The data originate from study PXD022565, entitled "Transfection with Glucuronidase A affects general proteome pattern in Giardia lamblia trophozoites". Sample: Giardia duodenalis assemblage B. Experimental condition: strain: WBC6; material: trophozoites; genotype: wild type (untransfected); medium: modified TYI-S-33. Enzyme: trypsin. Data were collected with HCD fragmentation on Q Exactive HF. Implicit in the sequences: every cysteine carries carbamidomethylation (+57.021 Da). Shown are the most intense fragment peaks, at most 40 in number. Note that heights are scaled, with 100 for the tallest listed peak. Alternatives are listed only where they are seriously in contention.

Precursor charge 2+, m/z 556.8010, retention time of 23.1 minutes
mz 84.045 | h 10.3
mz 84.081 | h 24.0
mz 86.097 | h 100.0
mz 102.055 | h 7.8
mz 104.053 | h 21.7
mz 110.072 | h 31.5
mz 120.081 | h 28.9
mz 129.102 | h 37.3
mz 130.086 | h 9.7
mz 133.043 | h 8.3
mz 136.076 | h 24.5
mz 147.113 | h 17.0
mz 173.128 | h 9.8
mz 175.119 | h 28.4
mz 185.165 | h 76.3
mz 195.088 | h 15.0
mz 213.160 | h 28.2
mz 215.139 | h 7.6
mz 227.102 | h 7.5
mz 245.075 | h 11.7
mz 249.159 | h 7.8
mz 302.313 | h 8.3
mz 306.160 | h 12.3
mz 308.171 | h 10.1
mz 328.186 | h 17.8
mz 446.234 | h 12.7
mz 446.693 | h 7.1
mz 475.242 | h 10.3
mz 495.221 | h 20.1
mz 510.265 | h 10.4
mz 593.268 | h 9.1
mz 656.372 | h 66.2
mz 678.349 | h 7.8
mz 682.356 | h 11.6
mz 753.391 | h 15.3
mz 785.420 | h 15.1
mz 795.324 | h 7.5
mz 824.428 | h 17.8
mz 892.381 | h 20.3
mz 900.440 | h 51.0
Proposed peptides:
- LVDEPISPSR (prob. 99%)
PTMs: none | Molecular formula: C48H81N13O17 | Theoretical neutral mass: 1111.5873 Da | Share of listed intensity explained: 51% | Bonds covered: 5 of 9
Labelled peaks: imm E-H2O (84.045), imm L/I (86.097), imm E (102.055), y1 (175.119), a2 (185.165), b2 (213.160), internal EP (227.102), internal DE (245.075), b3 (328.186), y4 (446.234), y6 (656.372), y7 (785.420), y8 (900.440)